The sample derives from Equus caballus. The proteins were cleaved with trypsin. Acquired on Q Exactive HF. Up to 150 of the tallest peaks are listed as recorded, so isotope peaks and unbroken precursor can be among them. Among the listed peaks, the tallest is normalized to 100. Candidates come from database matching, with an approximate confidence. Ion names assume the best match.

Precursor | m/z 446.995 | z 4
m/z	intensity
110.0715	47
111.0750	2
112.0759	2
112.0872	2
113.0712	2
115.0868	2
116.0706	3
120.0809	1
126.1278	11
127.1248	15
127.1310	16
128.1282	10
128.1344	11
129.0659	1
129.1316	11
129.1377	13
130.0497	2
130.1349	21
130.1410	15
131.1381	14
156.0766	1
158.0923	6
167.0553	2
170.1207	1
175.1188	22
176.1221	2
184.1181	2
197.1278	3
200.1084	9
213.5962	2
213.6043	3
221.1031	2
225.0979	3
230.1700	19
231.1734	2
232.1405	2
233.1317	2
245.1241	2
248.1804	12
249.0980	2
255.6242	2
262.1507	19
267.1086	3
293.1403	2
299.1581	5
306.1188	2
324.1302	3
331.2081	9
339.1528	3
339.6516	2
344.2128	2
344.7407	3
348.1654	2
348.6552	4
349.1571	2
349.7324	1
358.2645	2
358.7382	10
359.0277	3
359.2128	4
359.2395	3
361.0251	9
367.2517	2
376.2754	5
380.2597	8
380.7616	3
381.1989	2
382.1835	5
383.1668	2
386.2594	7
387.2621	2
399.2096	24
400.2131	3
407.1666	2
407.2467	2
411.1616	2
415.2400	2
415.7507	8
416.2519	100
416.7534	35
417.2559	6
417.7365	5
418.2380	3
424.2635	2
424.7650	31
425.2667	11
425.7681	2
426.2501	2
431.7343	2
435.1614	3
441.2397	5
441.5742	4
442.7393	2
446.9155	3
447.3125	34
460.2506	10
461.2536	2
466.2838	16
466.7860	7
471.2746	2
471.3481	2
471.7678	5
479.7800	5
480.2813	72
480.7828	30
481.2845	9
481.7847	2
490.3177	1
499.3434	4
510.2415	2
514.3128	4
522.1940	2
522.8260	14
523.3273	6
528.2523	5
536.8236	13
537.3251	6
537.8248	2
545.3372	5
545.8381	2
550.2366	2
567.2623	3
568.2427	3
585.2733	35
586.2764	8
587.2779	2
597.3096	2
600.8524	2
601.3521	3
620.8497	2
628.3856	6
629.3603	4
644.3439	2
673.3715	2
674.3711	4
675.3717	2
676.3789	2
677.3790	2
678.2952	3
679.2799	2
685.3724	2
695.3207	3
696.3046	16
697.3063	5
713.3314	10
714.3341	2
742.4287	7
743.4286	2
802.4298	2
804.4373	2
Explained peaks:
y1 175.12
y2 262.15
y3 399.21
y3(2+) 200.11
y4 528.25
y5 585.27
y5(2+) 293.14
y6 713.33
b1 359.21
b2(2+) 358.74
b3(2+) 416.25
b4(2+) 480.28
b5(2+) 536.82
b6(2+) 600.85
b7(2+) 629.36
y1-NH3 158.09
y2-NH3 245.12
y3-H2O 381.20
y3-NH3 382.18
y4-H2O 510.24
y4-H2O(2+) 255.62
y5-H2O 567.26
y5-NH3 568.24
y6-H2O 695.32
y6-NH3 696.30
y6-H2O(2+) 348.17
y6-NH3(2+) 348.66
b2-H2O(2+) 349.73
b3-H2O(2+) 407.25
b4-H2O(2+) 471.27
b4-NH3(2+) 471.77
b7-NH3(2+) 620.85
b8-NH3(2+) 685.37
prec-NH3(4+) 442.74
int HS 225.10
int EH-H2O 249.10
int EH 267.11
int GEH-H2O 306.12
int GEH 324.13
int GEHS 411.16
int K(tmt)DQ 601.35
Imm-H 110.07
Imm-R-NH3 112.09
cleaved tag 230.17
reporter 126.13
reporter 127.12
reporter 127.13
reporter 128.13
reporter 128.13
reporter 129.13
reporter 129.14
reporter 130.13
reporter 130.14
reporter 131.14
Imm-H M+1 111.08
y1 M+1 176.12
cleaved tag M+1 231.17
y6-NH3(2+) M+1 349.16
b2(2+) M+1 359.24
y3 M+1 400.21
b3(2+) M+1 416.75
b3(2+) M+2 417.26
b4(2+) M+1 480.78
b4(2+) M+2 481.28
b4(2+) M+3 481.78
b5(2+) M+1 537.33
b5(2+) M+2 537.82
y5 M+1 586.28
y5 M+2 587.28
y6-NH3 M+1 697.31
y6 M+1 714.33
Top hit: (tmt)-EK(tmt)DQLQGEHSR
Est. probability: 99%
Close rivals: none found
Molecular formula: C69[13C]8H127N21[15N]2O25
Calculated mass: 1783.9583 Da
Intensity explained: 68%
Bonds covered: 10 of 10
Organism: Equus caballus
Measured neutral mass: 1783.951 Da
Stretches of unproven order: none